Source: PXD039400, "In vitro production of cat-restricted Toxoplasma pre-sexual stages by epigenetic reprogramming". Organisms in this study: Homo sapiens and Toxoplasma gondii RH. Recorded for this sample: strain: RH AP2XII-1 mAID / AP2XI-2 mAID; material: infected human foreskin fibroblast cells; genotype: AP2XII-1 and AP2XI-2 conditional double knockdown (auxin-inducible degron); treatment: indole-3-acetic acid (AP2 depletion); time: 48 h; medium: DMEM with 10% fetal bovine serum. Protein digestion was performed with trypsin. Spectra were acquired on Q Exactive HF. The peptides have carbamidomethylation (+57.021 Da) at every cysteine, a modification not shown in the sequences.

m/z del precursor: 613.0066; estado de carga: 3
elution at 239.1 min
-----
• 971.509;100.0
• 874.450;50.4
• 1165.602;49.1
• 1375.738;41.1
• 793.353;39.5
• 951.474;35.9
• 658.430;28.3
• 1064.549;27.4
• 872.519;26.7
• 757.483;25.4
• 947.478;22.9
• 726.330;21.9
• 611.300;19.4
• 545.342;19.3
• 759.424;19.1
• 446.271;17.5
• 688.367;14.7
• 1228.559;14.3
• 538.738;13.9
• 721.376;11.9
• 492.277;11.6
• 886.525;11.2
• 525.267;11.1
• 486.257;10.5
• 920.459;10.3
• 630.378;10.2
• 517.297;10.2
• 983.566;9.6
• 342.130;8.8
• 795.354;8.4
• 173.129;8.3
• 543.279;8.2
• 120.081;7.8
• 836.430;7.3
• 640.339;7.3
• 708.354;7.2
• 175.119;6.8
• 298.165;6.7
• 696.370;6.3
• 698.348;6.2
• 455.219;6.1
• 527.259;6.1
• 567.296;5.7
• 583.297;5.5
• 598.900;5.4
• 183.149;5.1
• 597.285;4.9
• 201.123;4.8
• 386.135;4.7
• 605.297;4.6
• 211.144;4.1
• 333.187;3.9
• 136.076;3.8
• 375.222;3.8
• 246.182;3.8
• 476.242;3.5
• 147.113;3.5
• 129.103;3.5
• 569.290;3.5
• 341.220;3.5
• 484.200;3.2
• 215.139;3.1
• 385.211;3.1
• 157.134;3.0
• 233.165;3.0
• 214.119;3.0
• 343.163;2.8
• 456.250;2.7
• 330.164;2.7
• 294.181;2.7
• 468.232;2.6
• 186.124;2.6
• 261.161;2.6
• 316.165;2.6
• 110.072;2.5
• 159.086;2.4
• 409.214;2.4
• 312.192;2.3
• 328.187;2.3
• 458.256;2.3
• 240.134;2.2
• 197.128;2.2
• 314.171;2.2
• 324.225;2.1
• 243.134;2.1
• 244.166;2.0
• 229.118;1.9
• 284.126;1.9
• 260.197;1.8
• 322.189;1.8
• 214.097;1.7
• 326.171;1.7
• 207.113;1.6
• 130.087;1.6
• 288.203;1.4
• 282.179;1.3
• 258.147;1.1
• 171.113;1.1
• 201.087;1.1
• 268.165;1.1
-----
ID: NVELSPLLPDEIAAEVK [0.99]
Chemical formula: C82H137N19O28
Theoretical neutral mass: 1835.9880 Da
Precursor mass error: +5.4 ppm
Cleavages seen: 13 of 16
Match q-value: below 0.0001
Taxon: Toxoplasma gondii
Matched peaks:
y1-H2O 129.103
y1-NH3 130.087
y1 147.113
a2 186.124
b2 214.119
y2 246.182
int. EIA 314.171
int. LPD 326.171
int. ELS 330.164
int. PDE 342.130
b3 343.163
y3 375.222
int. EIAA 385.211
b4 456.250
y9++ 486.257
y5 517.297
b5-H2O 525.267
b5 543.279
int. PDEIAA 597.285
y6 630.378
b6 640.339
y7 759.424
y8 874.450
y9 971.509